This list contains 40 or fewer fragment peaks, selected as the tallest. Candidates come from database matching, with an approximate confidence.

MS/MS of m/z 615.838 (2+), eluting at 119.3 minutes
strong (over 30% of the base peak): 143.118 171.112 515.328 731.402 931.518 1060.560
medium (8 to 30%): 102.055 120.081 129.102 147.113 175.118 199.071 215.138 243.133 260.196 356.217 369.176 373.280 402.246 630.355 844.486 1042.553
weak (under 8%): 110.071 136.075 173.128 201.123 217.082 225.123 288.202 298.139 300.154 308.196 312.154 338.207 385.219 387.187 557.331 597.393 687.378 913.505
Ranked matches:
* GIESITDINLR (very high, 99%)
Modifications: none; Explained intensity: 81%; Bonds covered: 9 of 10; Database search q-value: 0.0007; Residues the ladder does not order: G1-I2
Peaks accounted for: immonium E = 102.055, a2 = 143.118, b2 = 171.112, internal SI-28 = 173.128, y1 = 175.118, internal ES-18 = 199.071, internal SI = 201.123, internal IT = 215.138, internal ES = 217.082, internal IE-18 = 225.123, internal IE = 243.133, y2 = 288.202, b3 = 300.154, b4-18 = 369.176, y3-17 = 385.219, b4 = 387.187, y3 = 402.246, y4 = 515.328, y5 = 630.355, y6 = 731.402, y7 = 844.486, y8-18 = 913.505, y8 = 931.518, y9-18 = 1042.553, y9 = 1060.560

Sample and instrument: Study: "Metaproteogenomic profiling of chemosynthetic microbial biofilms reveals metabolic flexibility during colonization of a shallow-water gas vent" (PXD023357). Cleavage enzyme: trypsin.